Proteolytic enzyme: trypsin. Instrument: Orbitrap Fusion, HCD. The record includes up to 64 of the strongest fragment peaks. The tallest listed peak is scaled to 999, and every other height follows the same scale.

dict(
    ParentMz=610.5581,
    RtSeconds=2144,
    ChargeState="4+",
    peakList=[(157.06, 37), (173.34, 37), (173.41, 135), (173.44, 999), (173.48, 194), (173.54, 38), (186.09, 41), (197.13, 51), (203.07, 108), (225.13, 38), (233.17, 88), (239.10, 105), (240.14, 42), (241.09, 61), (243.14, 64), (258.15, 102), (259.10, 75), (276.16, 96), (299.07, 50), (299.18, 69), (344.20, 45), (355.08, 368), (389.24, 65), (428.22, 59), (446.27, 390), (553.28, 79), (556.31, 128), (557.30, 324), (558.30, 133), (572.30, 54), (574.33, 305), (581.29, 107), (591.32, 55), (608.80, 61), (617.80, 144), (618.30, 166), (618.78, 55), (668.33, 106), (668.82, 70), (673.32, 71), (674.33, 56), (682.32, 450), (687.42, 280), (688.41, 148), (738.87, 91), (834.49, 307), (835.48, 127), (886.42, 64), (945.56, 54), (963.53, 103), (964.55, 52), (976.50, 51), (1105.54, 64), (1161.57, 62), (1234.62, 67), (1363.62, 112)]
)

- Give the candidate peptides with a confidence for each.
  SDFKLHTFEEEIEFIQGLEK, high

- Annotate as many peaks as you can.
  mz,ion
682.32,b11++
446.27,y4+
557.30,y5-NH3+
834.49,y7+
574.33,y5+
687.42,y6+
618.30,b10++ M+1
617.80,b10++
556.31,y5-H2O+
1363.62,b11+
203.07,b2+
963.53,y8+
258.15,y2-H2O+
276.16,y2+
738.87,b12++
553.28,b9++
259.10,internal EE
673.32,b11-H2O++
389.24,y3+
1105.54,b9+
608.80,b10-H2O++
241.09,internal EE-H2O
428.22,internal QGLE
591.32,b5+
976.50,b8+
344.20,y6++
186.09,internal QG

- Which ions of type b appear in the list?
  b2, b5, b8, b9, b10, b11 and b12.

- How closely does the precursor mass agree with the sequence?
  Calculation gives m/z 610.5574, hence an error of +1.1 ppm.